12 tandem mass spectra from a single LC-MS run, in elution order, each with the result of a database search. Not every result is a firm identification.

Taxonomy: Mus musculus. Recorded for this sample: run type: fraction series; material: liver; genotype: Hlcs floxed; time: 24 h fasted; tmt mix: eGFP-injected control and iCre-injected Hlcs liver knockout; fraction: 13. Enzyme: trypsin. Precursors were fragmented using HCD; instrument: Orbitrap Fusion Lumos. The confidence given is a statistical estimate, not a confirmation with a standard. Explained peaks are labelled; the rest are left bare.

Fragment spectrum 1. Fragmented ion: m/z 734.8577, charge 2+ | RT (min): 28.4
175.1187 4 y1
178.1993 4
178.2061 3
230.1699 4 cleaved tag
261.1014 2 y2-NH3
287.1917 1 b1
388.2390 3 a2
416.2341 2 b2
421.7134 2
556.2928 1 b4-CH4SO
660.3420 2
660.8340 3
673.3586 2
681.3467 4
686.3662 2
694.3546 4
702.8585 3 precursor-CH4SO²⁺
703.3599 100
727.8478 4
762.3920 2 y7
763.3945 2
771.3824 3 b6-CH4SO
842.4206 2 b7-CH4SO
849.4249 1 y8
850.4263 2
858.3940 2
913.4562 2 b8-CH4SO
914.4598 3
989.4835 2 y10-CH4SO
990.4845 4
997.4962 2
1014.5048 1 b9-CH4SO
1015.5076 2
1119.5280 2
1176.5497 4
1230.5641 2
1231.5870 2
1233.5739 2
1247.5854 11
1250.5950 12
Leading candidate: (tmt)-GEGM(ox)SQAATICR (likely)

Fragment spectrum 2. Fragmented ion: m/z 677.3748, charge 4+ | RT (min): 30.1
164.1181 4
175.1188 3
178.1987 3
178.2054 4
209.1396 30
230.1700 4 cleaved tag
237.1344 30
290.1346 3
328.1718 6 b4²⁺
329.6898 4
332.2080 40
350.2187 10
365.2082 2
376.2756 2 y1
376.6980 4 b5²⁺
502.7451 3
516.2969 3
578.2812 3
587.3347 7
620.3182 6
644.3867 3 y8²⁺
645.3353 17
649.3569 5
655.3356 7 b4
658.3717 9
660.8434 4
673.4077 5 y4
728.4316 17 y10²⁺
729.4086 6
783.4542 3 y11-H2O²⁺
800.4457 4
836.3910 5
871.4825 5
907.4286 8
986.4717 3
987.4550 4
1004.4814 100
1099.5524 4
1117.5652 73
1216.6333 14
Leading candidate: (tmt)-SHSNPVSNAQPAGAEK(tmt)PEAK(tmt) (very likely)
Theoretical neutral mass: 2705.4705 Da
Explained intensity: 11%

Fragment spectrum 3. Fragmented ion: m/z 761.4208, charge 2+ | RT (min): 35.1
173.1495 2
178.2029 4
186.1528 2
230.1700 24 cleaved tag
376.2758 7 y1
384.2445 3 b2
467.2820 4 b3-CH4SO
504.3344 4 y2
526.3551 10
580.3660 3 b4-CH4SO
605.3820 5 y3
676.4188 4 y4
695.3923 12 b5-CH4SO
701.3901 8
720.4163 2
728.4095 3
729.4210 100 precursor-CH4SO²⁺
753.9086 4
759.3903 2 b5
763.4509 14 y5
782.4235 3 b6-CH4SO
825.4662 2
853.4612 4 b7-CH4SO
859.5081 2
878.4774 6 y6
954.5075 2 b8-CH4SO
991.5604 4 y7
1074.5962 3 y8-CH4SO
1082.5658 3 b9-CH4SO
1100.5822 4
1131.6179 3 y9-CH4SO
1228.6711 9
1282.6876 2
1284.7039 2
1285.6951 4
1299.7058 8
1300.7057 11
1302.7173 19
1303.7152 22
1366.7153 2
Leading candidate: (tmt)-PGM(ox)IDSATQK(tmt) (very likely)
Theoretical neutral mass: 1520.8274 Da
Explained intensity: 63%

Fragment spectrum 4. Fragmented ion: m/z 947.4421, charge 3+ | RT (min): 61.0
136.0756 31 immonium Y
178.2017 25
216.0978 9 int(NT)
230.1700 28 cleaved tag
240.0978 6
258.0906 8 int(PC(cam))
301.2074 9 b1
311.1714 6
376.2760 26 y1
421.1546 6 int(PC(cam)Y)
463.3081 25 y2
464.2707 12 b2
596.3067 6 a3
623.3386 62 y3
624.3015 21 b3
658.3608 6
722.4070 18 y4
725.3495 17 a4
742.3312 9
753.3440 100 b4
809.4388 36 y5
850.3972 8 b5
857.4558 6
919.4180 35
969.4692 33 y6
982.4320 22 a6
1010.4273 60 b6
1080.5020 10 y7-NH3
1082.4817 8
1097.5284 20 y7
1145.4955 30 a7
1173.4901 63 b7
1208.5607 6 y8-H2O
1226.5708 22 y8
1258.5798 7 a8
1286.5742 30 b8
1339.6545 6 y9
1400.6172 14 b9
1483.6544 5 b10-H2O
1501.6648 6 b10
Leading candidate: (tmt)-AYC(cam)EPC(cam)YINTLEQC(cam)SVC(cam)SK(tmt) (near certain)
Theoretical neutral mass: 2839.3055 Da
Explained intensity: 88%

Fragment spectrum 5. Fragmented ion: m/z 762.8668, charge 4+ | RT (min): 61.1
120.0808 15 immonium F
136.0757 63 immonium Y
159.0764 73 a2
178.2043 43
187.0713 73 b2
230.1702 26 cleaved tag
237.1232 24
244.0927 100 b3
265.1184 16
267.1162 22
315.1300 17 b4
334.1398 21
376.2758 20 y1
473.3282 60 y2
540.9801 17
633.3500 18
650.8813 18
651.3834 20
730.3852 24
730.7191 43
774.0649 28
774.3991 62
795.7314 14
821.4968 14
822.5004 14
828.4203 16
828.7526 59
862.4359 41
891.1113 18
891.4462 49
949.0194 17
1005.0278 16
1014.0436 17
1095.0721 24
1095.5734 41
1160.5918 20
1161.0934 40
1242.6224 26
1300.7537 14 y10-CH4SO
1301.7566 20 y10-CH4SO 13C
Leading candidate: DAGASTYMYEFEYRPSFVSAM(ox)RPK(tmt) (long shot) / DAGASTYM(ox)YEFEYRPSFVSAMRPK(tmt) (long shot)
Localization is not certain.

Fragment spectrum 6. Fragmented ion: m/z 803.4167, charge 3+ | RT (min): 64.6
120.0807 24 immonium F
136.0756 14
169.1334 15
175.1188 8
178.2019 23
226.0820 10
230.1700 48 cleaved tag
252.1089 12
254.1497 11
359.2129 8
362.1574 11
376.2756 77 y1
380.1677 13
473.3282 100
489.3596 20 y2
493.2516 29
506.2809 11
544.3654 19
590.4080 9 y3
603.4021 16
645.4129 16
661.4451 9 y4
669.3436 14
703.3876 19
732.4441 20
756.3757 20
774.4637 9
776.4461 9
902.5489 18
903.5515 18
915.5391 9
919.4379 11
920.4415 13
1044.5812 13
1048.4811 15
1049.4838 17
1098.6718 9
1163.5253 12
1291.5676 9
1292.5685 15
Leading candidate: THLSEVQAFFENQSEATLK(tmt) (toss-up)

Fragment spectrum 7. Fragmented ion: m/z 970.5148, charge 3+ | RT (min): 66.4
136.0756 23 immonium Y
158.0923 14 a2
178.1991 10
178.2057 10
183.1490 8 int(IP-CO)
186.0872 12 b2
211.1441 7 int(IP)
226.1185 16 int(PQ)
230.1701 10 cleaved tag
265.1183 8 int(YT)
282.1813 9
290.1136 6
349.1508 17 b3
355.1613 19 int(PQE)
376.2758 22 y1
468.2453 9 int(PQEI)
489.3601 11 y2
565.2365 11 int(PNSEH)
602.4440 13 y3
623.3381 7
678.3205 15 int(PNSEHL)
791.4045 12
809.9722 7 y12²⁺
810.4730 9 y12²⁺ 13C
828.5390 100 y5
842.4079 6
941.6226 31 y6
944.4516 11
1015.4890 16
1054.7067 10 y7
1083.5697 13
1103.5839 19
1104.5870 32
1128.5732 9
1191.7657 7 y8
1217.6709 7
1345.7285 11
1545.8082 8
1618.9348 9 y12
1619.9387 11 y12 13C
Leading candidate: NAYTPQEIM(ox)GGIPNSEHLLPELLK(tmt) (very likely)
Theoretical neutral mass: 2908.5207 Da
Explained intensity: 68%

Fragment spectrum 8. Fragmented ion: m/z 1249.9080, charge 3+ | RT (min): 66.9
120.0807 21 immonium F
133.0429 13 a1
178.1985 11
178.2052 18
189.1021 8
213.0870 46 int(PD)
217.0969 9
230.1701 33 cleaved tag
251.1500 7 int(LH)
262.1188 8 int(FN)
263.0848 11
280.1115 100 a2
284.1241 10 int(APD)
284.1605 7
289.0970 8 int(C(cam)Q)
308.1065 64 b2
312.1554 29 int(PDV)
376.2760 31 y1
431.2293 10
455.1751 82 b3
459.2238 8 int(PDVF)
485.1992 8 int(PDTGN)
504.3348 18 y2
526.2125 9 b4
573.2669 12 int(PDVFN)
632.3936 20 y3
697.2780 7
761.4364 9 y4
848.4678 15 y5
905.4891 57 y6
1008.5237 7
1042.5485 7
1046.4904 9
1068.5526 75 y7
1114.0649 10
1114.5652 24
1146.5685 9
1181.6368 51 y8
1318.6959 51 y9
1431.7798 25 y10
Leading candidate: C(cam)FFAPDVFNC(cam)QAPDTGNM(ox)EVLHLYGSEQQK(tmt) (very likely)
Theoretical neutral mass: 3746.7006 Da
Explained intensity: 85%

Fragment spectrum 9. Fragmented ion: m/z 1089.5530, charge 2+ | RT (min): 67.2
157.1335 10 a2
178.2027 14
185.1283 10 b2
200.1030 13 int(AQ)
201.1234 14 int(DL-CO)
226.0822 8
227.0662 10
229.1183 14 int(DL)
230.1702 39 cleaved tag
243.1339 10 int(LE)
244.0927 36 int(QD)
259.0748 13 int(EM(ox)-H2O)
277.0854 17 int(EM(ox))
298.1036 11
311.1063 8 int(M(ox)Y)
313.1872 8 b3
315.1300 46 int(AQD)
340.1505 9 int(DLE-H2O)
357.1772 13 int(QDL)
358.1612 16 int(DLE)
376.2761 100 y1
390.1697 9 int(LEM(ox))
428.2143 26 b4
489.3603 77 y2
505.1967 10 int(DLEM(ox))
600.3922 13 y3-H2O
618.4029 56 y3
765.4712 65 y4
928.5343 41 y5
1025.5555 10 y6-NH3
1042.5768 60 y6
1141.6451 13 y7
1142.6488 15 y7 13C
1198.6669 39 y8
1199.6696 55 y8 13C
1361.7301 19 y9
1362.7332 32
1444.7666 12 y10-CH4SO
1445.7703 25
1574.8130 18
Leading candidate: IAQDLEM(ox)YGVNYFEIK(tmt) (near certain)
Theoretical neutral mass: 2177.0917 Da
Explained intensity: 88%

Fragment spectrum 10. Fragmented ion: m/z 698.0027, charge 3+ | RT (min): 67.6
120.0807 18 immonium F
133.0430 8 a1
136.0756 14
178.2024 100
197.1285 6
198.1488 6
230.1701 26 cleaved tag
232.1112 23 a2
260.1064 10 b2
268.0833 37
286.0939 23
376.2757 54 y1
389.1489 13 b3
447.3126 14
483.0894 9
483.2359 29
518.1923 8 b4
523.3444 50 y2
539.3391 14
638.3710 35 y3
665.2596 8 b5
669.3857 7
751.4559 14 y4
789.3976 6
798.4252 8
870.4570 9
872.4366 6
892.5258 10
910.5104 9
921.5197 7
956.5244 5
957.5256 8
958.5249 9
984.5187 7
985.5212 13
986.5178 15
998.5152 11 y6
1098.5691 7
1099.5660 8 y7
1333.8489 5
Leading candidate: C(cam)VEEFQSLTSC(cam)LDFK(tmt) (near certain)
Theoretical neutral mass: 2090.9856 Da
Explained intensity: 43%

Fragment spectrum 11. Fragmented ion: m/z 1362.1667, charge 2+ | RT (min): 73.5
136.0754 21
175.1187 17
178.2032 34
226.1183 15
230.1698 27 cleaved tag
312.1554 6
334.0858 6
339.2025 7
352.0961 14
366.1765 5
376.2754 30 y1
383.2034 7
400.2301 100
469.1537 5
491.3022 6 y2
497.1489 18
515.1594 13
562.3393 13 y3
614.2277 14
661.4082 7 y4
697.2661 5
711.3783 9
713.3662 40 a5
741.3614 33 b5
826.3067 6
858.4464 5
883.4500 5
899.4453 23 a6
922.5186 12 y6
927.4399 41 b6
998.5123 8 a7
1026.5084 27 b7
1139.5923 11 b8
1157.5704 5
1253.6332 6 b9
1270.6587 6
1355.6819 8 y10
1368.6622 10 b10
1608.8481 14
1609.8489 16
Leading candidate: (tmt)-EEN(-nh3)GVWVLNDGNFDNFVADK(tmt) (likely)

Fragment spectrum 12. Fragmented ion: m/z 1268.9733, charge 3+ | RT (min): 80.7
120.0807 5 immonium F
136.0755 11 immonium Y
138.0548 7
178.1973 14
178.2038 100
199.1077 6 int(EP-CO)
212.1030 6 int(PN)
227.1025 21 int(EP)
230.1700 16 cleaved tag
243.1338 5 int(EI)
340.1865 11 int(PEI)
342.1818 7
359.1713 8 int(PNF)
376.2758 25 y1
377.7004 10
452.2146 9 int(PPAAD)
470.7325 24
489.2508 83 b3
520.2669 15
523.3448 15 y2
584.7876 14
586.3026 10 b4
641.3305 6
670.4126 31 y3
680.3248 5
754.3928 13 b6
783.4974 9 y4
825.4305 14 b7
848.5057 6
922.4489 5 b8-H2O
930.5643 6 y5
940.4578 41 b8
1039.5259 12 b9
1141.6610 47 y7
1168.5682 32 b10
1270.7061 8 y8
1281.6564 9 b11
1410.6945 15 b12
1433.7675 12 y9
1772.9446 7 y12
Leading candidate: (tmt)-GSDPPAADVEIEYVTEEPEIYEPNFIFFK(tmt) via the M+1 peak (near certain)
Theoretical neutral mass: 3802.8911 Da
Explained intensity: 70%